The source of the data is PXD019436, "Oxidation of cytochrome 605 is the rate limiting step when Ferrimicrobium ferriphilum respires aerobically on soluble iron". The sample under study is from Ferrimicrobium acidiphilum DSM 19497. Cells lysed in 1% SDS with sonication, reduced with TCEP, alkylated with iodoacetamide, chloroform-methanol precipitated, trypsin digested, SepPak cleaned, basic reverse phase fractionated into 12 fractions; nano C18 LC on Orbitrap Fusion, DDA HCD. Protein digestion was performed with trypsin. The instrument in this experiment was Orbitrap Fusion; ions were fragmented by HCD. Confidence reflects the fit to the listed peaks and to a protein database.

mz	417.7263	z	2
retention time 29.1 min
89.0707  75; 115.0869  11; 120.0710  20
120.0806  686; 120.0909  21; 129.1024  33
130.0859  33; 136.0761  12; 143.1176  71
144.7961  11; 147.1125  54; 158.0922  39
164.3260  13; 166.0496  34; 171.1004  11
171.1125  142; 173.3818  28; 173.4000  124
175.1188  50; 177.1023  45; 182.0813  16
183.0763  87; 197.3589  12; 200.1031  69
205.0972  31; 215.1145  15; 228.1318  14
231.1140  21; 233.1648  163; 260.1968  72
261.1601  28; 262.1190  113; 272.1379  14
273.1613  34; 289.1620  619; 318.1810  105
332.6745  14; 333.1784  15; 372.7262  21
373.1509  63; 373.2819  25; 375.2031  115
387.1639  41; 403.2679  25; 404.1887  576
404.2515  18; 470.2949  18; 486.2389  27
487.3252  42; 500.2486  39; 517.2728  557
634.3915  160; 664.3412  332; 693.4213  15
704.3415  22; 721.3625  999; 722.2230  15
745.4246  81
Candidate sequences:
  LGFLDGGR - near certain
Modified residues: none; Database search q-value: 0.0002; From protein: Tryptophan synthase beta chain (trpB, A0A0D8FSK7); Species: Ferrimicrobium acidiphilum; Precursor neutral mass: 833.438 Da
Peaks accounted for: 120.0806 (F immonium), 143.1176 (a2), 158.0922 (y1-NH3), 171.1125 (b2), 175.1188 (y1), 177.1023 (internal GF-CO), 205.0972 (internal GF), 215.1145 (y2-NH3), 233.1648 (internal FL-CO), 261.1601 (internal FL), 272.1379 (y3-NH3), 289.1620 (y3), 318.1810 (b3), 332.6745 (y6 2+), 387.1639 (y4-NH3), 404.1887 (y4), 500.2486 (y5-NH3), 517.2728 (y5), 664.3412 (y6), 704.3415 (y7-NH3), 721.3625 (y7)